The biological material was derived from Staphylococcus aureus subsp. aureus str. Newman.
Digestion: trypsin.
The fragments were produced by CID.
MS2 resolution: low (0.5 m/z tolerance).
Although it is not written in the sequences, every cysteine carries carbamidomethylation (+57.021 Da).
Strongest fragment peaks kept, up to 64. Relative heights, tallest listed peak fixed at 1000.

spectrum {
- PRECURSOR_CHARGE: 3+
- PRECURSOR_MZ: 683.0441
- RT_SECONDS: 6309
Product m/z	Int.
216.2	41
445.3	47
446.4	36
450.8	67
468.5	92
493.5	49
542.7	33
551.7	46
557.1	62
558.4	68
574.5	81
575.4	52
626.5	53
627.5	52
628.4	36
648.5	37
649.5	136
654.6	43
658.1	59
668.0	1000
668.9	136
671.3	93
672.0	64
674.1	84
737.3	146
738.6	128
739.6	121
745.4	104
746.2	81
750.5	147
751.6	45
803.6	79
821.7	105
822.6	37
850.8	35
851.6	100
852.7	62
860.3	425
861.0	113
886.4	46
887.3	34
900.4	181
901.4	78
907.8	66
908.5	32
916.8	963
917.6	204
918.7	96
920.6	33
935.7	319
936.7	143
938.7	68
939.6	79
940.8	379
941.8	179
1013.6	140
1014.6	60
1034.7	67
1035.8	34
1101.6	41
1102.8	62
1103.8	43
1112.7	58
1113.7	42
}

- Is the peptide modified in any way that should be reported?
  No, none.

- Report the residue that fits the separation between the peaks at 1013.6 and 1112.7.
  The spacing of 99.1 matches valine (V), whose residue mass is 99.1.

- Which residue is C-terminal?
  Lysine (K)

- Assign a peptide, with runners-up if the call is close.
  SKINDINDLVNATFQVKK (confidence 0.99)

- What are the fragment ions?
  216.2 b2, 450.8 b8 2+, 468.5 y8 2+, 557.1 b10 2+, 558.4 b5, 574.5 y10 2+, 649.5 y5 or b12 2+, 671.3 b6, 745.4 y13 2+, 750.5 y6, 751.6 y6 iso1, 821.7 y7, 822.6 y7 iso1, 860.3 y15 2+, 900.4 b8, 901.4 b8 iso1, 916.8 y16 2+, 935.7 y8, 936.7 y8 iso1, 1013.6 b9, 1014.6 b9 iso1, 1034.7 y9, 1035.8 y9 iso1, 1112.7 b10, 1113.7 b10 iso1

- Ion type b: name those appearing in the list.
  b2, b5, b6, b8, b9 and b10.

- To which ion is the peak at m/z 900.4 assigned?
  m/z 900.4 is b8: the first 8 residues (SKINDIND), charge 1+.

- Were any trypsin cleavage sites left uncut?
  2; cleavage was missed after K2 and K17.